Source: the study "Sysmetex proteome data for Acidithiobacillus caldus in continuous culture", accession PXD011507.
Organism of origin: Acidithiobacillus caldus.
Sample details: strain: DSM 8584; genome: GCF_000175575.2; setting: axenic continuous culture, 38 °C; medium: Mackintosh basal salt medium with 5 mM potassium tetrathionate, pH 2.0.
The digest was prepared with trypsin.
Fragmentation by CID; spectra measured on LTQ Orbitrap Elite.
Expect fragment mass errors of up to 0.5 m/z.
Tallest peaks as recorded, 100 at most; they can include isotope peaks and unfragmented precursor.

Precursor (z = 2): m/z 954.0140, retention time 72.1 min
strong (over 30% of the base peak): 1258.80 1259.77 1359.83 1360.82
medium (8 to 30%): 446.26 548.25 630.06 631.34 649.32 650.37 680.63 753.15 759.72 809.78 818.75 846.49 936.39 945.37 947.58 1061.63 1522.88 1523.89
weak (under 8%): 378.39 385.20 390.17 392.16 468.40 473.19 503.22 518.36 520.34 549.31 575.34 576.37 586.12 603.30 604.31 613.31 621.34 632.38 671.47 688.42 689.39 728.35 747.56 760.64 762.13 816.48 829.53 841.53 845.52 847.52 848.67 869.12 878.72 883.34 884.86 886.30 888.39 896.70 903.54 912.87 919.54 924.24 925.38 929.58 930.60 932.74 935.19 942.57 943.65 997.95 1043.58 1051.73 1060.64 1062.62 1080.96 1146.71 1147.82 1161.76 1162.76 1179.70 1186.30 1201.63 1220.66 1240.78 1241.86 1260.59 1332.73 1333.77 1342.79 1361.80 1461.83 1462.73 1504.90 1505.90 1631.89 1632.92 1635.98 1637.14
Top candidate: DGVLYTPTLTSALEGITR (confident)
PTMs: none; Calculated mass: 1906.0048 Da; Explained intensity: 77%; Backbone bonds with an ion: 12 of 17; Protein: Branched-chain-amino-acid aminotransferase (ilvE, A0A1E7YWG9); Protein's organism: Acidithiobacillus caldus; Observed mass: 1906.013 Da
Ions assigned: 1258.80 y12, 1259.77 y12 isotope, 1359.83 y13, 1360.82 y13 isotope, 631.34 b6-H2O, 649.32 b6, 818.75 y15++, 809.78 y15-H2O++, 1522.88 y14, 753.15 y14-H2O++, 1523.89 y14 isotope, 846.49 y8, 945.37 parent-H2O++, 947.58 y9, 548.25 b5, 680.63 y13++, 446.26 y4, 630.06 y12++, 650.37 b6 isotope, 1061.63 b10, 688.42 y6, 847.52 b8, 942.57 b9-H2O, 575.34 y5, 621.34 a6, 1161.76 y11, 385.20 b4, 520.34 a5, 1060.64 y10, 943.65 b9-H2O isotope, 1240.78 y12-H2O, 1461.83 b14, 1504.90 y14-H2O, 689.39 y6 isotope, 1162.76 y11 isotope, 549.31 b5 isotope, 1631.89 b16, 1342.79 y13-NH3, 1062.62 b10 isotope, 1201.63 b12-H2O, 1241.86 y12-H2O isotope, 1332.73 b13, 1635.98 y15, 848.67 b8 isotope, 1637.14 y15 isotope, 929.58 y9-H2O, 728.35 b7-H2O, 576.37 y5 isotope